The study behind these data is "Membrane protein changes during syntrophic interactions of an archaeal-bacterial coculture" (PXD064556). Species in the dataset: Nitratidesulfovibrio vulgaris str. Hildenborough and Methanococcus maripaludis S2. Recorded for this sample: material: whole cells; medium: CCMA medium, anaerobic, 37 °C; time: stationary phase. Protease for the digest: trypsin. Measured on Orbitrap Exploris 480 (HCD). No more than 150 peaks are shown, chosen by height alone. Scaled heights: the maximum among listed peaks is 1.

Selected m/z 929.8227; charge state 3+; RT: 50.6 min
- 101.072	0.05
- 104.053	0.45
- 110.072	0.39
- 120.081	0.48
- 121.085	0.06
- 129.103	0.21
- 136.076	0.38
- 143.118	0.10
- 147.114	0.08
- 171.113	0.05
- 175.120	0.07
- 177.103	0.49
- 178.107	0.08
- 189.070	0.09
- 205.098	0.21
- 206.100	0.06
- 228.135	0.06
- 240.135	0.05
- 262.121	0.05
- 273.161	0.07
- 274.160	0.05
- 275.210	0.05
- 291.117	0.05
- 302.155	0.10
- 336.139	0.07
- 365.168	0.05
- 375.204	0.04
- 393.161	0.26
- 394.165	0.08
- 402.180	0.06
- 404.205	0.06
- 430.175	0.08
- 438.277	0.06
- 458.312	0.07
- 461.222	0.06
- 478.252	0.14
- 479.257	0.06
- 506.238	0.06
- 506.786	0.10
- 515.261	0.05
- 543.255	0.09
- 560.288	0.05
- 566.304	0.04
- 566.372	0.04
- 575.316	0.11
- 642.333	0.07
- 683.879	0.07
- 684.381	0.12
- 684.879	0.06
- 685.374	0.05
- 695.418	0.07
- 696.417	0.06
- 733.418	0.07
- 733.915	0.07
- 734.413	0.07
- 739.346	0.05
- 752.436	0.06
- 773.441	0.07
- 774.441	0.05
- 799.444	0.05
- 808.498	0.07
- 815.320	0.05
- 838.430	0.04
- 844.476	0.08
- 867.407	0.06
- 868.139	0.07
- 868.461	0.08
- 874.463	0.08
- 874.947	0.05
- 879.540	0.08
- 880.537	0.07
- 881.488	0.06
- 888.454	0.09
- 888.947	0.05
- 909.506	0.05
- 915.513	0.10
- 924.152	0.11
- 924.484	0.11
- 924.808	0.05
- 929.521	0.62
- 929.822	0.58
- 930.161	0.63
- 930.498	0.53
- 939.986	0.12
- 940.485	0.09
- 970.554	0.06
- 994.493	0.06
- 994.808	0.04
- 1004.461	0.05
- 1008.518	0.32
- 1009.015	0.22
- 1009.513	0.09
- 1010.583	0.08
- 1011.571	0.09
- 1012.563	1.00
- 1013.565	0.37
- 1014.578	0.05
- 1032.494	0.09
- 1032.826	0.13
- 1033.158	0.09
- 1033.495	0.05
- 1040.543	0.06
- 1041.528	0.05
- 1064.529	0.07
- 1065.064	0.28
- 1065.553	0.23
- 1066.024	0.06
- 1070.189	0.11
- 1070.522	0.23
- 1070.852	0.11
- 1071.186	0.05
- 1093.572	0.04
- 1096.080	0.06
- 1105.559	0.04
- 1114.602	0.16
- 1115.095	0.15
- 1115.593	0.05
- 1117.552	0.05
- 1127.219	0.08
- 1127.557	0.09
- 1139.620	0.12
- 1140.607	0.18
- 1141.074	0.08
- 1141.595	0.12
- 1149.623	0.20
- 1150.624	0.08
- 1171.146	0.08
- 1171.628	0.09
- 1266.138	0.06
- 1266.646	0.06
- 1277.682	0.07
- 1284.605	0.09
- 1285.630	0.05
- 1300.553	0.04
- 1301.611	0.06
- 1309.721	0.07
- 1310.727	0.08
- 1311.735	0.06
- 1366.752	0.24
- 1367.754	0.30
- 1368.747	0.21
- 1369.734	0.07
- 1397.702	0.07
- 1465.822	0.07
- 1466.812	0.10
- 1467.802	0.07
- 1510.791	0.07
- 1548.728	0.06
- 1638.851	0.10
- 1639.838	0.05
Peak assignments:
m/z 175.120: y1
m/z 458.312: y4
m/z 773.441: y6
m/z 844.476: y7
m/z 915.513: y8
m/z 1012.563: y9
m/z 506.786: y9++
m/z 1149.623: y10
m/z 575.316: y10++
m/z 1277.682: y11
m/z 752.436: y13++
m/z 874.463: y15++
m/z 939.986: y16++
m/z 1008.518: y17++
m/z 1065.064: y18++
m/z 1114.602: y19++
m/z 1171.146: y20++
m/z 560.288: b6
m/z 909.506: b9
m/z 1040.543: b10
m/z 1284.605: b12
m/z 1397.702: b13
m/z 1510.791: b14
m/z 1638.851: b15
m/z 888.454: b16++
m/z 566.304: y10-H2O++
m/z 430.175: b5-NH3
m/z 543.255: b6-NH3
m/z 642.333: b7-NH3
m/z 924.152: p-NH3+++
m/z 929.822: p+++
m/z 143.118: int GL-CO
m/z 171.113: int GL
m/z 240.135: int PAA
m/z 262.121: int GGF
m/z 375.204: int GGFL
m/z 101.072: imm Q
m/z 104.053: imm M
m/z 110.072: imm H
m/z 120.081: imm F
m/z 121.085: imm F 13C
m/z 774.441: y6 13C
m/z 924.484: p-NH3+++ 13C
m/z 930.161: p+++ 13C
m/z 930.498: p+++ 13C2
m/z 940.485: y16++ 13C
m/z 1009.015: y17++ 13C
m/z 1009.513: y17++ 13C2
m/z 1013.565: y9 13C
m/z 1115.095: y19++ 13C
m/z 1115.593: y19++ 13C2
m/z 1150.624: y10 13C
Candidate peptides:
#1 ANGGFLVLHMEDILQHPAAWEGLLR, probability 99%
Formula: C127H195N35O34S
Monoisotopic mass: 2786.4326 Da
Precursor mass error: +4.9 ppm
Explained intensity: 48%
Backbone bonds with an ion: 16 of 24
Taxon: Nitratidesulfovibrio vulgaris
Measured neutral mass: 2786.446 Da
Looks chimeric with: GFMGILNGDYDHLAEGDFYMVGGIEMALEKYKK [z=4] - y1 147.114, b2 205.098, y2 275.210, b3 336.139, b4 393.161, y3 438.277, y4 566.372, y5 695.418, y6 808.498, y7 879.540, y8 1010.583, y9 1139.620, y11 1309.721, y12 1366.752, y13 1465.822